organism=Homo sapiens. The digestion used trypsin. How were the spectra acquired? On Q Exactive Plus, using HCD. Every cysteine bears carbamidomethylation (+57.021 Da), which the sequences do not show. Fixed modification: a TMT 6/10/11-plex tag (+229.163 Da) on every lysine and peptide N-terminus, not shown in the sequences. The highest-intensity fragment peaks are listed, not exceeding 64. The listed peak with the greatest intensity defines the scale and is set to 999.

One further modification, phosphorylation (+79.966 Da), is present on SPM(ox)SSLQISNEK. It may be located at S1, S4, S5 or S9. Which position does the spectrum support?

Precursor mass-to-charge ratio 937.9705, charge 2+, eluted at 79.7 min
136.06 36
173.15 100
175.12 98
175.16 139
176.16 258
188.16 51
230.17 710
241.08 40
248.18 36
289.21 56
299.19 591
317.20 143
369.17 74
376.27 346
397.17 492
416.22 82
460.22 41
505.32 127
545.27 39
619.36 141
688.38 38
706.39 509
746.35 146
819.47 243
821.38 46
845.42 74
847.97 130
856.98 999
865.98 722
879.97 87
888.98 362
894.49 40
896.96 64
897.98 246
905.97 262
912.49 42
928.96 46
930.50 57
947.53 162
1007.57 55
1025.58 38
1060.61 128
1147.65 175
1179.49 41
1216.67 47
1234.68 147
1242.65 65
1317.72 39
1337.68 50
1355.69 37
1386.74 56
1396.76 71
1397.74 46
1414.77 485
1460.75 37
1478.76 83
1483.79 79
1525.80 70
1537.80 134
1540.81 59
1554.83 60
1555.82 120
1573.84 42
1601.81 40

It is S1, and not S4, that fits b1 at 397.17, y9 at 1234.68 and y11 at 1478.76. Fits S1, not S5: b1 at 397.17, y8 at 1147.65 and y9 at 1234.68. S1 fits b1 at 397.17, y4 at 706.39 and y5 at 819.47; the alternative, S9, fails to. Site: S1. Peptide: S(ph)PM(ox)SSLQISNEK.

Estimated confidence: 99%
Peak labels: 230.17: tag ion, 369.17: a1, 376.27: y1, 397.17: b1, 505.32: y2, 619.36: y3, 688.38: y4-H2O, 706.39: y4, 819.47: y5, 888.98: precursor-H3PO4++, 905.97: precursor-CH4SO++, 928.96: precursor-H2O++, 930.50: y6-NH3, 947.53: y6, 1060.61: y7, 1147.65: y8, 1216.67: y9-H2O, 1234.68: y9, 1317.72: y10-CH4SO, 1414.77: y11-CH4SO, 1460.75: y11-H2O, 1478.76: y11